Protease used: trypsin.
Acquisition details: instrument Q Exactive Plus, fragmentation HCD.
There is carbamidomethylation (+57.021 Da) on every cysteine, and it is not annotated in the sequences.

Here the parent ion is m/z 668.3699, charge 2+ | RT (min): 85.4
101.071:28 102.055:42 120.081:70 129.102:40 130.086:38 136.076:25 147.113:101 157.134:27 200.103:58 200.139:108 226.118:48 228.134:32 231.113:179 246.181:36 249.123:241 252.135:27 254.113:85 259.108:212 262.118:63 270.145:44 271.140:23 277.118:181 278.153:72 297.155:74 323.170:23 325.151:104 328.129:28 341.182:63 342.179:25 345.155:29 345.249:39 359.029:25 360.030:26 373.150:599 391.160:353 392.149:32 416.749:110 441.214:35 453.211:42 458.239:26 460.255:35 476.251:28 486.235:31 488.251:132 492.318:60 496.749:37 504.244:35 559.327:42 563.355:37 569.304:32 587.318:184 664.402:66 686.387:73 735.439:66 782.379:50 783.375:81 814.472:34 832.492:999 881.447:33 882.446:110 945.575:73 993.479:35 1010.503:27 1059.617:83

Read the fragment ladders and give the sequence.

The neutral mass calculated from the precursor m/z 668.3699 and charge 2+ is 1334.725 Da.

y series, read from the C-terminus, starting from water plus a proton (19.018):
y1 147.113: +128.095 = K
y2 246.181: +99.068 = V
y3 345.249: +99.068 = V
y4 492.318: +147.069 = F
y5 563.355: +71.037 = A
y6 664.402: +101.047 = T
y7 735.439: +71.037 = A
y8 832.492: +97.053 = P
y9 945.575: +113.083 = L/I
y10 1059.617: +114.042 = N
What remains between the final y ion and the whole peptide (MH+)? 276.12 = perhaps E + F (order unknown)

b series, N-terminal residue first, counted from a proton (1.007):
b2 277.118: +276.111 = perhaps E + F (order unknown)
b3 391.160: +114.042 = N
b4 504.244: +113.084 = L/I

Reading, N- to C-terminus: <gap 276.111>NLPATAFVVK (unresolved stretches are given as masses). L is written for L/I.

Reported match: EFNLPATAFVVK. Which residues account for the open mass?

276.111 Da is EF, whose residues add up to 276.111.
Calculated mass 1334.723 Da; observed 1334.725 Da.

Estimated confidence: 99%
Labelled peaks:
* 102.055 = a1
* 120.081 = imm. F
* 129.102 = y1-H2O
* 130.086 = y1-NH3
* 147.113 = y1
* 200.139 = internal NL-CO
* 228.134 = internal NL
* 246.181 = y2
* 249.123 = a2
* 252.135 = internal PAT-H2O
* 259.108 = b2-H2O
* 262.118 = internal FN
* 270.145 = internal PAT
* 277.118 = b2
* 341.182 = internal PATA
* 345.249 = y3
* 373.150 = b3-H2O
* 391.160 = b3
* 416.749 = y8 2+
* 476.251 = a4
* 486.235 = b4-H2O
* 488.251 = internal PATAF
* 492.318 = y4
* 504.244 = b4
* 563.355 = y5
* 587.318 = internal PATAFV
* 664.402 = y6
* 735.439 = y7
* 832.492 = y8
* 945.575 = y9
* 1059.617 = y10